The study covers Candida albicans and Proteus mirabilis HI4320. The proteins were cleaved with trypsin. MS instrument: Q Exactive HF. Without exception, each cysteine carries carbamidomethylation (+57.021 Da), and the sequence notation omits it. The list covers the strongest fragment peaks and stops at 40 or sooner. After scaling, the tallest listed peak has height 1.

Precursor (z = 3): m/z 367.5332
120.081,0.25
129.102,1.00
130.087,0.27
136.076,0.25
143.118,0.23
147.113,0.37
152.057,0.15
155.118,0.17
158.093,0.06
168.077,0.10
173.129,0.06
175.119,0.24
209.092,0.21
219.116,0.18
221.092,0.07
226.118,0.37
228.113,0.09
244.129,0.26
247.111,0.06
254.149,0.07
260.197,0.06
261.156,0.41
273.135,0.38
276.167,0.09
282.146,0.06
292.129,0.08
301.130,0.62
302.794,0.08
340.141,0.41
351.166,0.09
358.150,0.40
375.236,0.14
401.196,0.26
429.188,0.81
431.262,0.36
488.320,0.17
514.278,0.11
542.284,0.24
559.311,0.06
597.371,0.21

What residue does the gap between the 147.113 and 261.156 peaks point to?
Here the gap is 114.043, a match for asparagine (N) with its residue mass of 114.043.

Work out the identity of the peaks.
y1 +K	147.113
y2 +N	261.156
y4 +GL	431.262
b2 +HY	301.130
b3 +G	358.150
b4 +A	429.188
y1-H2O	129.102
y1-NH3	130.087
y2-NH3	244.129
b3-H2O	340.141
a2	273.135
a4	401.196
int. YG	221.092
int. YGA	292.129
imm Y	136.076

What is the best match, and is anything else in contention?
1) HYGALQGLNK (99%)

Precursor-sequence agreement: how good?
The calculated m/z is 367.5331, so the error is +0.3 ppm.